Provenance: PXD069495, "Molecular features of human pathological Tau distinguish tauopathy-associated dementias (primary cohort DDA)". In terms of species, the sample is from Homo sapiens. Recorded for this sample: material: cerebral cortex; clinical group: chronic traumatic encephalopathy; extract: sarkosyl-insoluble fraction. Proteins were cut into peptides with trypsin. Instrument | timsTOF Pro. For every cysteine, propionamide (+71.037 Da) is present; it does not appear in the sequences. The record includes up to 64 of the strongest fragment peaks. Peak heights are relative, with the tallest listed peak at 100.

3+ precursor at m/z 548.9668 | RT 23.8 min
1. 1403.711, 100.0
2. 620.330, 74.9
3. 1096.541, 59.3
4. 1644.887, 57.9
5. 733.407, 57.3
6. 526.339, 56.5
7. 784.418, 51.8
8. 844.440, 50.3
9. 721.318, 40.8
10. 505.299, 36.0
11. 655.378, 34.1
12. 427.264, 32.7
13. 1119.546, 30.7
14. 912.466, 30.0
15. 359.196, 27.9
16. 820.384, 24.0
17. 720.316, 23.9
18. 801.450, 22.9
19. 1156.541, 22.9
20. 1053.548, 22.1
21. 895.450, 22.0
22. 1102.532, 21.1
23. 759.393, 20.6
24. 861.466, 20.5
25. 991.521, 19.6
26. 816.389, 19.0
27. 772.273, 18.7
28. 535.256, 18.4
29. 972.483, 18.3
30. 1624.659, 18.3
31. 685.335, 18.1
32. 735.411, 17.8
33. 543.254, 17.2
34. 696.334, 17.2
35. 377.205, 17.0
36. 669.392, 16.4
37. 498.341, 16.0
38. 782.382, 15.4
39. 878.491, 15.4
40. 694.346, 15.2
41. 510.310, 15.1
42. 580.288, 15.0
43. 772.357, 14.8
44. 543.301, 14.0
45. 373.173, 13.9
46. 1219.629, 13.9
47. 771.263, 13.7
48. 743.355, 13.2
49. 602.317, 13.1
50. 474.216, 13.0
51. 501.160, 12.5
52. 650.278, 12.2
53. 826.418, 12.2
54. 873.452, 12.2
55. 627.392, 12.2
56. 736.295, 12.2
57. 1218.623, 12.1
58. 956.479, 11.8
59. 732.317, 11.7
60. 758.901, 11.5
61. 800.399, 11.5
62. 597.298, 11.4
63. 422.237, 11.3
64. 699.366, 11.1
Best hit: KIGQVEEQIDKETK
How sure: 99%
Chemical formula: C70H121N19O26; Theoretical neutral mass: 1643.8730 Da; Precursor mass error: +3.4 ppm; Matched intensity: 55%; Bond coverage: 11 of 13; Protein's organism: Homo sapiens; Observed mass: 1643.879 Da; Order not shown by the fragments: G3-Q4, T13-K14
Ion assignments:
1. 1403.711, 100.0 "y12"
2. 620.330, 74.9 "y5"
3. 1096.541, 59.3 "?"
4. 1644.887, 57.9 "precursor"
5. 733.407, 57.3 "y6"
6. 526.339, 56.5 "b5"
7. 784.418, 51.8 "b7"
8. 844.440, 50.3 "y7-NH3"
9. 721.318, 40.8 "?"
10. 505.299, 36.0 "y4"
11. 655.378, 34.1 "b6"
12. 427.264, 32.7 "b4"
13. 1119.546, 30.7 "y9"
14. 912.466, 30.0 "b8"
15. 359.196, 27.9 "y3-H2O"
16. 820.384, 24.0 "?"
17. 720.316, 23.9 "?"
18. 801.450, 22.9 "?"
19. 1156.541, 22.9 "?"
20. 1053.548, 22.1 "?"
21. 895.450, 22.0 "b8-NH3"
22. 1102.532, 21.1 "y9-NH3"
23. 759.393, 20.6 "?"
24. 861.466, 20.5 "y7"
25. 991.521, 19.6 "?"
26. 816.389, 19.0 "?"
27. 772.273, 18.7 "?"
28. 535.256, 18.4 "?"
29. 972.483, 18.3 "y8-H2O"
30. 1624.659, 18.3 "?"
31. 685.335, 18.1 "?"
32. 735.411, 17.8 "?"
33. 543.254, 17.2 "?"
34. 696.334, 17.2 "?"
35. 377.205, 17.0 "y3"
36. 669.392, 16.4 "?"
37. 498.341, 16.0 "a5"
38. 782.382, 15.4 "?"
39. 878.491, 15.4 "?"
40. 694.346, 15.2 "?"
41. 510.310, 15.1 "?"
42. 580.288, 15.0 "?"
43. 772.357, 14.8 "?"
44. 543.301, 14.0 "?"
45. 373.173, 13.9 "internal DKE"
46. 1219.629, 13.9 "y10 13C"
47. 771.263, 13.7 "?"
48. 743.355, 13.2 "?"
49. 602.317, 13.1 "y5-H2O"
50. 474.216, 13.0 "?"
51. 501.160, 12.5 "?"
52. 650.278, 12.2 "?"
53. 826.418, 12.2 "?"
54. 873.452, 12.2 "?"
55. 627.392, 12.2 "?"
56. 736.295, 12.2 "?"
57. 1218.623, 12.1 "y10"
58. 956.479, 11.8 "?"
59. 732.317, 11.7 "?"
60. 758.901, 11.5 "y13 2+"
61. 800.399, 11.5 "?"
62. 597.298, 11.4 "?"
63. 422.237, 11.3 "y7-H2O 2+"
64. 699.366, 11.1 "b12 2+"